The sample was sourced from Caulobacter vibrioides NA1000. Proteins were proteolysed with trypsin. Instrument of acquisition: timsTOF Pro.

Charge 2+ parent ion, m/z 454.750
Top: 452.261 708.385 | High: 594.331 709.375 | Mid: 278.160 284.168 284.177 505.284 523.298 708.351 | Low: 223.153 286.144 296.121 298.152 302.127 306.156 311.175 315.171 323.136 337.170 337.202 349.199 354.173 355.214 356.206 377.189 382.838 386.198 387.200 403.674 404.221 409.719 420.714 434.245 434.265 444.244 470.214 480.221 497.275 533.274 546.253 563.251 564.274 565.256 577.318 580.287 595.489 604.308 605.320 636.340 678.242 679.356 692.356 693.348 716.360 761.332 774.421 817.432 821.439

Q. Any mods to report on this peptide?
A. No, there is none to report.

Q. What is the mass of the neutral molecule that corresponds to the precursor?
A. 907.485 Da, where the mass equals 2 times (m/z − 1.00728).

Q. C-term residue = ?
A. Lysine, i.e. K.

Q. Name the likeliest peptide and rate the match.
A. TVNAAPAHK
How sure: almost certain
Other candidates: none close

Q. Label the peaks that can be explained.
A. {"y2": 284.168, "y3": 355.214, "y4": 452.261, "y5": 523.298, "y6": 594.331, "y7": 708.385, "y8^2": 404.221, "b3": 315.171, "b4": 386.198, "y6-17": 577.318, "internal-PAH": 306.156}

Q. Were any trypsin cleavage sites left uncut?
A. The peptide contains none.